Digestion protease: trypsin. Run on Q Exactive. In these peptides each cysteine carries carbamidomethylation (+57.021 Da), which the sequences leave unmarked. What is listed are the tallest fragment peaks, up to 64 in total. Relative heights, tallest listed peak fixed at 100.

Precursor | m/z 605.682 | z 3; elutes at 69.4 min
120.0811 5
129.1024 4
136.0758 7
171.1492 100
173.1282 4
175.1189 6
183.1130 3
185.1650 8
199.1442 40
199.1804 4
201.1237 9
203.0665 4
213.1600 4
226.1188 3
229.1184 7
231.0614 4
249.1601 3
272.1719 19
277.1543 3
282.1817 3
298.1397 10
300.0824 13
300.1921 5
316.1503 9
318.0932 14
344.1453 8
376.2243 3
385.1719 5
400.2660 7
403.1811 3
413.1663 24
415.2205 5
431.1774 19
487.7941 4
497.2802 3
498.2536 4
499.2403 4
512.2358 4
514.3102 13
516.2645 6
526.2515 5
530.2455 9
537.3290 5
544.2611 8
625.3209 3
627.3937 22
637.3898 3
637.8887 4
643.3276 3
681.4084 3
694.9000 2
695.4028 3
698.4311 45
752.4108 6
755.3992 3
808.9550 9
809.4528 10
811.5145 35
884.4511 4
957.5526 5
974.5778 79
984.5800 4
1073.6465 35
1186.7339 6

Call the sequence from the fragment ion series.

The neutral mass calculated from the precursor m/z 605.682 and charge 3+ is 1814.024 Da.

y series, C-terminal end first, starting from the mass of water plus a proton (19.018):
y1 175.1189: +156.1011 = R
y2 272.1719: +97.0530 = P
y3 400.2660: +128.0941 = K
y4 514.3102: +114.0442 = N
y5 627.3937: +113.0835 = L/I
y6 698.4311: +71.0374 = A
y7 811.5145: +113.0834 = L/I
y8 974.5778: +163.0633 = Y
y9 1073.6465: +99.0687 = V
y10 1186.7339: +113.0874 = L/I
Going from the last y ion to the whole peptide (MH+): 628.30 = a gap, left open

What the steps support is (628.30 Da)LVYLALNKPR; they leave the rest open. L stands for leucine or isoleucine, which have the same mass.

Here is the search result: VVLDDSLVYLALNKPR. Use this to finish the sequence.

Gap 628.30 -> VVLDDS (628.307)
Its calculated mass is 1814.030 Da, and the precursor gives 1814.024.

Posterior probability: 99%
Peak labels: 171.1492: a2 | 974.5778: y8 | 698.4311: y6 | 199.1442: b2 | 811.5145: y7 | 1073.6465: y9 | 627.3937: y5 | 272.1719: y2 | 431.1774: internal-LDDS | 318.0932: internal-DDS | 514.3102: y4 | 300.0824: internal-DDS-18 | 809.4528: y14^2 iso1 | 298.1397: internal-DSL-18 | 201.1237: internal-SL | 808.9550: y14^2 | 316.1503: internal-DSL | 344.1453: internal-LDD | 185.1650: internal-VL-28 | 229.1184: internal-LD | 136.0758: imm(Y) | 400.2660: y3 | 175.1189: y1 | 1186.7339: y10 | 752.4108: y13^2 | 300.1921: internal-SLV | 415.2205: internal-DSLV | 957.5526: y8-17 | 537.3290: y9^2 | 213.1600: internal-VL | 487.7941: y8^2 | 203.0665: internal-DS | 637.8887: y11^2 iso1 | 173.1282: internal-SL-28 | 231.0614: internal-DD | 277.1543: internal-YL | 282.1817: internal-SLV-18 | 249.1601: internal-YL-28 | 183.1130: internal-SL-18 | 497.2802: y4-17 | 695.4028: y12^2 iso1 | 637.3898: y11^2 | 681.4084: y6-17 | 376.2243: internal-LVY | 694.9000: y12^2